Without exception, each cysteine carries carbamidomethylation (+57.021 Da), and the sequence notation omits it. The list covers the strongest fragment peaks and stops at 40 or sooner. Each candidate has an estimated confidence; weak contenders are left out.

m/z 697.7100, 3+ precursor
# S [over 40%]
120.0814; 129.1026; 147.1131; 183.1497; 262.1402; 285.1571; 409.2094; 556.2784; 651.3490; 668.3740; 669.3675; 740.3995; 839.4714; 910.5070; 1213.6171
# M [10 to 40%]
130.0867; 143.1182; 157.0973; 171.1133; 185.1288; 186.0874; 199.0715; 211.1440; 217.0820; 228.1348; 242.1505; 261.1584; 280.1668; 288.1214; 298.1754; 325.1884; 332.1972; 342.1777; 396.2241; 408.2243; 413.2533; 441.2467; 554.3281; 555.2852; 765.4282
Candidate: VGQGVINPLSSEAVALFFN[+0.9840]K
Certainty: confident
Modifications: deamidation on N19
Elemental formula: C96H151N23O29
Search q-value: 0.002
Protein: Scleritin (I1VRM5)
Precursor neutral mass: 2090.108 Da
Fragment ions: 147.11: y1 +K, 262.14: y2 +N[+0.9840], 409.21: y3 +F, 556.28: y4 +F, 669.37: y5 +L, 740.40: y6 +A, 839.47: y7 +V, 910.51: y8 +A, 1213.62: y11 +SSE, 157.10: b2 +VG, 285.16: b3 +Q, 342.18: b4 +G, 441.25: b5 +V, 554.33: b6 +I, 668.37: b7 +N, 765.43: b8 +P, 130.09: y1-NH3, 555.29: y10-NH3++, 651.35: b7-NH3, 129.10: a2, 413.25: a5, 143.12: internal AV-CO, 171.11: internal AV, 183.15: internal PL-CO, 185.13: internal AL, 186.09: internal GQ, 199.07: internal SE-H2O, 211.14: internal PL, 217.08: internal SE, 228.13: internal IN, 242.15: internal AVA, 261.16: internal LF, 280.17: internal PLS-H2O, 288.12: internal SEA, 298.18: internal PLS, 325.19: internal INP, 332.20: internal ALF, 120.08: immonium F

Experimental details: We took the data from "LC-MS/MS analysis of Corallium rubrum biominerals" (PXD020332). Taxonomy: Corallium rubrum. Digestion: trypsin. Analysis was carried out on Q Exactive HF.